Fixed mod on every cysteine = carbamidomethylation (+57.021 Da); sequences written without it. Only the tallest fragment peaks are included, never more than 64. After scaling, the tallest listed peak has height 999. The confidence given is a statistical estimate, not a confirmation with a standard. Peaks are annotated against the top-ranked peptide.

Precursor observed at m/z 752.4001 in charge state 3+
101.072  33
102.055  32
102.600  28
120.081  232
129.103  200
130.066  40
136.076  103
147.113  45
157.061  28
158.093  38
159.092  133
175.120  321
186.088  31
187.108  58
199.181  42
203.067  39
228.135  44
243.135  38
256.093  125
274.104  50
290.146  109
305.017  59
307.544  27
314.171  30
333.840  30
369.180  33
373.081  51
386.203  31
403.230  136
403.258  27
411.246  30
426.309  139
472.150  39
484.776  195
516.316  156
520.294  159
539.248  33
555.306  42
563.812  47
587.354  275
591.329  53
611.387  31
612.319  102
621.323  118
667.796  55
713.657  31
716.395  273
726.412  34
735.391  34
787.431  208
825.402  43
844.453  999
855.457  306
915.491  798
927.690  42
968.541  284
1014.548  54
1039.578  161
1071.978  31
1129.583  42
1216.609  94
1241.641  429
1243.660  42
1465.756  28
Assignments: 844.453: y8, 915.491: y9, 1241.641: b12, 175.120: y1, 855.457: b8, 968.541: b9, 587.354: y5, 716.395: y6, 787.431: y7, 484.776: b9^2+, 1039.578: b10, 520.294: b10^2+, 516.316: y4, 426.309: b4, 403.230: y3, 256.093: int. ASD-18, 621.323: b12^2+, 290.146: y2, 612.319: b12-18^2+, 1216.609: y12, 274.104: int. ASD, 563.812: b11^2+, 228.135: int. IN, 1129.583: y11, 203.067: int. SD, 243.135: int. EL, 158.093: y1-17, 726.412: b7, 102.055: imm. E, 386.203: y3-17, 186.088: int. NA, 611.387: b6, 314.171: int. ELA
Interpretation: KALINADELASDVAGAEALLDR
Conf.: 0.99
Modifications: none; Monoisotopic mass: 2254.1805 Da; Precursor mass error: -0.9 ppm; Protein: Spectrin alpha chain, non-erythrocytic 1 (SPTAN1, Q13813); Organism: Homo sapiens; Order not shown by the fragments: K1-I4, N5-A6

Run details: The analysed material came from Homo sapiens. Recorded for this sample: material: kidney tissue; method: LC-MS/MS, Q Exactive HF. Method used for fragmentation: HCD.